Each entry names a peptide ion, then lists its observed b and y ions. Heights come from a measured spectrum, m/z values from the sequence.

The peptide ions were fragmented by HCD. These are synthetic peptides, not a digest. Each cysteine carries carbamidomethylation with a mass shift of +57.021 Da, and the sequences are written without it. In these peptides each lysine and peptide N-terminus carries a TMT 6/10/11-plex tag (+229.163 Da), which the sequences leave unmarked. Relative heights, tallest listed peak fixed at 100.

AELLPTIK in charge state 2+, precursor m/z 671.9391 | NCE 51
- 301.207;35 "b1"
- 376.276;17 "y1"
- 430.250;100 "b2"
- 489.360;6 "y2"
- 543.334;24 "b3"
- 590.407;3 "y3"
- 656.418;5 "b4"
- 687.460;6 "y4"

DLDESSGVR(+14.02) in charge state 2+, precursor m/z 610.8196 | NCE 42
- 189.135;100 "y1"
- 288.203;5 "y2"
- 345.197;55 "b1"
- 432.257;7 "y4"
- 458.281;14 "b2"
- 519.289;22 "y5"
- 573.308;62 "b3"
- 648.331;43 "y6"
- 702.351;26 "b4"
- 763.358;9 "y7"
- 789.383;12 "b5"
- 876.442;32 "y8"
- 933.436;29 "b7"
- 1032.505;4 "b8"

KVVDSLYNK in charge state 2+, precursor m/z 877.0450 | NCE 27
- 376.276;20 "y1"
- 490.319;18 "y2"
- 587.428;24 "b1"
- 653.382;13 "y3"
- 686.497;10 "b2"
- 785.565;9 "b3"
- 853.498;94 "y5"
- 900.592;100 "b4"
- 968.525;12 "y6"
- 987.624;7 "b5"
- 1067.593;12 "y7"
- 1100.708;12 "b6"
- 1166.662;14 "y8"